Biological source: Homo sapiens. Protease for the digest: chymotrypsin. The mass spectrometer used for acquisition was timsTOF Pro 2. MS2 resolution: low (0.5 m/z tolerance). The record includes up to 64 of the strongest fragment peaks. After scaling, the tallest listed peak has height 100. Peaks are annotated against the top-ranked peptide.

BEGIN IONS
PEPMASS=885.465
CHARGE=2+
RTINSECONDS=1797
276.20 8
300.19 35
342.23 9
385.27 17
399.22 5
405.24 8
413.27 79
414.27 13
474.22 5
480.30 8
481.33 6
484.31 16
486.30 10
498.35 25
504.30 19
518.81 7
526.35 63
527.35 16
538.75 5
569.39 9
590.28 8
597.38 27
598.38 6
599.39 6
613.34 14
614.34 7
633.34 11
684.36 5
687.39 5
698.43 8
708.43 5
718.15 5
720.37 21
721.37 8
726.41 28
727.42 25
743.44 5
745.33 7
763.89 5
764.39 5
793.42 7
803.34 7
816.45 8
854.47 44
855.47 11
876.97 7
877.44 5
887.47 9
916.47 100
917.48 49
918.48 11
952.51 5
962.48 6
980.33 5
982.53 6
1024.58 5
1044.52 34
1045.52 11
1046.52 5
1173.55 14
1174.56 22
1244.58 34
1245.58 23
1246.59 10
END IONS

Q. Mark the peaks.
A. {"y2": 276.20, "y3": 405.24, "y4": 504.30, "y5": 633.34, "y6": 720.37, "y8": 916.47, "y9": 1044.52, "y10": 1173.55, "y11": 1244.58, "y14(2+)": 793.42, "b3": 300.19, "b4": 413.27, "b5": 526.35, "b6": 597.38, "b7": 726.41, "b8": 854.47, "y4-H2O": 486.30, "b7-H2O": 708.43, "a4": 385.27, "a5": 498.35, "a6": 569.39, "a7": 698.43, "b4 M+1": 414.27, "b5 M+1": 527.35, "b6 M+1": 598.38, "y6 M+1": 721.37, "b8 M+1": 855.47, "y8 M+1": 917.48, "y9 M+1": 1045.52, "y11 M+1": 1245.58}

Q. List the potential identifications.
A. AIDLIAEQPVSEVETR - 0.99